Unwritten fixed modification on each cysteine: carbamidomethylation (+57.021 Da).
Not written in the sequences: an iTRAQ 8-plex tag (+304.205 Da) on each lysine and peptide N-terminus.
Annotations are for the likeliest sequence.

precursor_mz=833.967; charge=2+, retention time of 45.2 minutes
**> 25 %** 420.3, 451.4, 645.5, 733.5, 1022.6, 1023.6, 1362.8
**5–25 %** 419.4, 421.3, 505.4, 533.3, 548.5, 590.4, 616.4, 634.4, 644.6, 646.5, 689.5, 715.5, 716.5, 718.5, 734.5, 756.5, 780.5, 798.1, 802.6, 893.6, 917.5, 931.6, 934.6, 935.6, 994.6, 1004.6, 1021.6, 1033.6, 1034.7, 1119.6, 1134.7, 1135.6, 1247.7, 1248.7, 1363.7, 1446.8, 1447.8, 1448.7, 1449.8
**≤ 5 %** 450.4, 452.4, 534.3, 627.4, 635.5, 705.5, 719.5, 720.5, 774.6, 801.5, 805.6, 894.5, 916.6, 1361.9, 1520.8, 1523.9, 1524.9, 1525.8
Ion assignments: 451.4 -> y1 | 548.5 -> y2 | 645.5 -> y3 | 774.6 -> y4 | 934.6 -> y5 | 1033.6 -> y6 | 1134.7 -> y7 | 1247.7 -> y8 | 420.3 -> b1 | 533.3 -> b2 | 634.4 -> b3 | 733.5 -> b4 | 893.6 -> b5 | 1022.6 -> b6 | 1119.6 -> b7 | 627.4 -> y3-18 | 756.5 -> y4-18 | 916.6 -> y5-18 | 917.5 -> y5-17 | 616.4 -> b3-18 | 715.5 -> b4-18 | 1004.6 -> b6-18 | 505.4 -> a2 | 705.5 -> a4 | 994.6 -> a6 | 421.3 -> b1 isotope | 452.4 -> y1 isotope | 534.3 -> b2 isotope | 635.5 -> b3 isotope | 646.5 -> y3 isotope | 716.5 -> b4-18 isotope | 734.5 -> b4 isotope | 894.5 -> b5 isotope | 935.6 -> y5 isotope | 1023.6 -> b6 isotope | 1034.7 -> y6 isotope | 1135.6 -> y7 isotope | 1248.7 -> y8 isotope
Candidates:
- DLTVCEPPK, 80%
- DITVCEPPK, 20%
Neutral mass: 1665.919 Da

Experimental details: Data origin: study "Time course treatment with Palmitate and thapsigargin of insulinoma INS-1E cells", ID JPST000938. Organism: Rattus rattus. Sample conditions: material: INS-1E insulinoma cells; strain: INS-1E. Peptides were generated by digestion with trypsin. The fragmentation method was CID, and the measurements were made on LTQ Orbitrap Velos. Fragment m/z values are accurate only to about 0.5.